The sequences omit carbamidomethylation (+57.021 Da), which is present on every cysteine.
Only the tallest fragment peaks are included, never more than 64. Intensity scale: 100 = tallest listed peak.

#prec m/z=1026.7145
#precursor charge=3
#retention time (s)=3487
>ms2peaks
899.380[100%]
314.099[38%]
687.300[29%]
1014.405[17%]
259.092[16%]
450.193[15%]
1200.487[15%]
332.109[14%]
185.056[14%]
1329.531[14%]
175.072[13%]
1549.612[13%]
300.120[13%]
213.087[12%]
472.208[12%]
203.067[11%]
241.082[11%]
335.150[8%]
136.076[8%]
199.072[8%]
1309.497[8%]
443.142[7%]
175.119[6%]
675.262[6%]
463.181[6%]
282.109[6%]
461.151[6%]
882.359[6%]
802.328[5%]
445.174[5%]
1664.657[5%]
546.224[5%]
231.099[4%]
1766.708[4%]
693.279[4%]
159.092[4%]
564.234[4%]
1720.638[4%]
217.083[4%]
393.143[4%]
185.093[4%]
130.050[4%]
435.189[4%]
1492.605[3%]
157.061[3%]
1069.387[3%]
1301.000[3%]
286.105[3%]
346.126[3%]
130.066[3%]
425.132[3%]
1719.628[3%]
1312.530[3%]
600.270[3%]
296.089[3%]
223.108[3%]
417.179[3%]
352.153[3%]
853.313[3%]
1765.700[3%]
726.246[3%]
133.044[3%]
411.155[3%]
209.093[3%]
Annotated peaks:
m/z 899.380: y7
m/z 314.099: b3-18
m/z 687.300: y5
m/z 1014.405: y8
m/z 259.092: int EE
m/z 450.193: y7^2
m/z 1200.487: y9
m/z 332.109: b3
m/z 185.056: b2-18
m/z 1329.531: y10
m/z 175.072: a2
m/z 1549.612: y12
m/z 300.120: int PDS
m/z 213.087: int PD
m/z 472.208: y3
m/z 203.067: b2
m/z 241.082: int EE-18
m/z 335.150: y2
m/z 136.076: Imm-Y
m/z 199.072: int SE-18
m/z 1309.497: y21^2
m/z 443.142: b4-18
m/z 175.119: y1
m/z 463.181: int PDSY
m/z 282.109: int PDS-18
m/z 461.151: b4
m/z 882.359: y7-17
m/z 802.328: y6
m/z 231.099: int TE
m/z 1766.708: y14 isotope
m/z 693.279: int PDSYTE
m/z 159.092: Imm-W
m/z 564.234: int PDSYT
m/z 217.083: int SE
m/z 185.093: int PD-28
m/z 1492.605: y11
m/z 346.126: int SEE
m/z 600.270: y4
m/z 352.153: int SYT
m/z 1765.700: y14
m/z 133.044: Imm-C(cam)
Hits:
1. DSEEPDSYTECTDGYEWDPDSQHCR, probability 99%
PTMs: only the fixed ones; Chemical formula: C125H172N34O54S2; Cleavages seen: 16 of 24; Protein match: EGF-containing fibulin-like extracellular matrix protein 2 (EFEMP2, O95967); Order not fixed by the main ion series: D1-S2, P5-C11, T12-D13

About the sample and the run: Sample from Homo sapiens. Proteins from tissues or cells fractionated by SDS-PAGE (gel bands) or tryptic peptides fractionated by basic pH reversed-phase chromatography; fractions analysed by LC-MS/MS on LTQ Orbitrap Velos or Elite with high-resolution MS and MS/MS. Fragmentation by HCD.